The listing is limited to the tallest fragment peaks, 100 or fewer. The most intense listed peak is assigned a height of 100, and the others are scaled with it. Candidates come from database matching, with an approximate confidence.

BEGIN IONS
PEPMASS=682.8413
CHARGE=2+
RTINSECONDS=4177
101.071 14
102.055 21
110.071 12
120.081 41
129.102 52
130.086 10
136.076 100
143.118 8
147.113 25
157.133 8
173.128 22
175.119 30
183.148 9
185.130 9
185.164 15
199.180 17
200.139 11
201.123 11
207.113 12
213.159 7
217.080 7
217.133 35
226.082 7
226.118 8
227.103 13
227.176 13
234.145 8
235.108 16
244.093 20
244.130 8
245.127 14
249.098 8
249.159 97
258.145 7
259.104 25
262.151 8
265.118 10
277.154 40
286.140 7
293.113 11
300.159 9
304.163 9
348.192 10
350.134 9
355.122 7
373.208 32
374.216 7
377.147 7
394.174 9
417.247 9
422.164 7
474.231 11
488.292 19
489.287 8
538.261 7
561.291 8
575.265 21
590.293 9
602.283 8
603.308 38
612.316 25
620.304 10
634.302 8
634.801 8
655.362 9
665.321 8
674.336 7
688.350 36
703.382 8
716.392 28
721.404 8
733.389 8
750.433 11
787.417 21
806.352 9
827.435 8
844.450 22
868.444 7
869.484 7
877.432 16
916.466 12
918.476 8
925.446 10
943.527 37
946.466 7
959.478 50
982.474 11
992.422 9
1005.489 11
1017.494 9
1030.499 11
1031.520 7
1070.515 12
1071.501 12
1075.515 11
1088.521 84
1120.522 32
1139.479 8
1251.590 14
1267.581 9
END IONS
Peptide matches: {"LYEDQLDALER": 0.75, "IYEDQLDALER": 0.20}
Precursor neutral mass: 1363.668 Da
Marked peaks under the best match:
m/z 136.076: immonium Y
m/z 249.159: a2
m/z 1088.521: y9
m/z 959.478: y8
m/z 277.154: b2
m/z 603.308: y5
m/z 175.119: y1
m/z 716.392: y6
m/z 844.450: y7
m/z 102.055: immonium E
m/z 1251.590: y10
m/z 101.071: immonium Q
m/z 1070.515: y9-18
m/z 1071.501: y9-17
m/z 417.247: y3
m/z 304.163: y2
Apparently also in the isolation window: DKFQAINEANEVLSDPEK (3+), giving y1 147.113, b2 244.130, y3 373.208, y5 575.265, b5 590.293, y6 688.350, b6 703.382, y7 787.417, y8 916.466, b8 946.466, b9 1017.494, y9 1030.499

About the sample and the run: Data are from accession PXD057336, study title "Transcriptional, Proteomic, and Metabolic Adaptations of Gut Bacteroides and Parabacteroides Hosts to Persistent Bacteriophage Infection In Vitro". Protease: trypsin. Precursors were fragmented using HCD; instrument: Orbitrap Exploris 480.